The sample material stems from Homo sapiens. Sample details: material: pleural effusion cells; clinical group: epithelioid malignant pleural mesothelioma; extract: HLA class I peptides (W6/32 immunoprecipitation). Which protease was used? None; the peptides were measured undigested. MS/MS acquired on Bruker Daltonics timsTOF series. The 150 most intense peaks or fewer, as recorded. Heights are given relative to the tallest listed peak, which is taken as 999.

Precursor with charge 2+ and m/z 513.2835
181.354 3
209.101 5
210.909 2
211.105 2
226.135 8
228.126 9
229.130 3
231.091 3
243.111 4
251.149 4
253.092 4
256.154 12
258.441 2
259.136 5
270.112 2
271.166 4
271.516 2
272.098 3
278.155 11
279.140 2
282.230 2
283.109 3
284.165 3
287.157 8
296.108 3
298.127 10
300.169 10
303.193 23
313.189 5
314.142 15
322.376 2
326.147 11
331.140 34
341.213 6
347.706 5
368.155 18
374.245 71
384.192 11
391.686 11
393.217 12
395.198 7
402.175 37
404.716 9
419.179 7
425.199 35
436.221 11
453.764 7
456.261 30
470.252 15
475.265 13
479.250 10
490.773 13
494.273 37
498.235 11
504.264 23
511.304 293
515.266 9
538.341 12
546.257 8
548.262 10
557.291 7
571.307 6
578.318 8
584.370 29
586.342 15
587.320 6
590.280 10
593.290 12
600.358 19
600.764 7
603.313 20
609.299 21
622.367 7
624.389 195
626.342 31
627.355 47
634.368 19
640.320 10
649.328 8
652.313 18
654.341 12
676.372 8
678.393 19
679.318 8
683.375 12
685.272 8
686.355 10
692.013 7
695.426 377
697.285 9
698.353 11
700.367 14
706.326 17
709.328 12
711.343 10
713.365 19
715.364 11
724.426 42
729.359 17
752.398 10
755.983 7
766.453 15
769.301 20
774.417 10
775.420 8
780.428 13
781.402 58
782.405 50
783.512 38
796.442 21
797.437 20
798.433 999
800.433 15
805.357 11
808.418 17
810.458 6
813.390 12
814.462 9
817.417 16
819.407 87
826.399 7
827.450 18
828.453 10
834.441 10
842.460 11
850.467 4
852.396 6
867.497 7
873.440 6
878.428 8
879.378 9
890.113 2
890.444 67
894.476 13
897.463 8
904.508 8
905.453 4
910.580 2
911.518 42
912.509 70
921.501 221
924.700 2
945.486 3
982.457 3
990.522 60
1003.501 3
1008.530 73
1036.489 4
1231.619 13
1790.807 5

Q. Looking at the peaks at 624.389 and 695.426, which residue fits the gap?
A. The step is 71.037; alanine (A) has residue mass 71.037 and matches it.

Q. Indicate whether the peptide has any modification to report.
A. None to report.

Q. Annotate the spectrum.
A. internal-HA 209.10, b2-NH3 211.11, b2 228.13, b2 M+1 229.13, internal-IH 251.15, y4(2+) 256.15, b3 331.14, y3 374.25, internal-AIHA 393.22, b4 402.18, internal-CAIH 425.20, y8(2+) 456.26, y4-NH3 494.27, b5-NH3 498.24, y4 511.30, b5 515.27, y5 624.39, b6 652.31, y6-NH3 678.39, y6 695.43, b7-NH3 706.33, y7-NH3 781.40, y7-NH3 M+1 782.41, y7 798.43, y8-NH3 894.48, y8 911.52

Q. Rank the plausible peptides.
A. NLCAIHAKR, almost certain

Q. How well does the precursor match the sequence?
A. From the calculated m/z, 513.2873, an error of -7.4 ppm follows.

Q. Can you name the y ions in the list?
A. y3, y4, y5, y6, y7 and y8.

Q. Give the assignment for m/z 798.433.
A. At m/z 798.433: y7, corresponding to the last 7 residues (CAIHAKR), charge 1+.

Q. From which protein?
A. Histone H3.3 (H3-3A, P84243), residues 109 to 117; it is shared, with other genes numbering 4.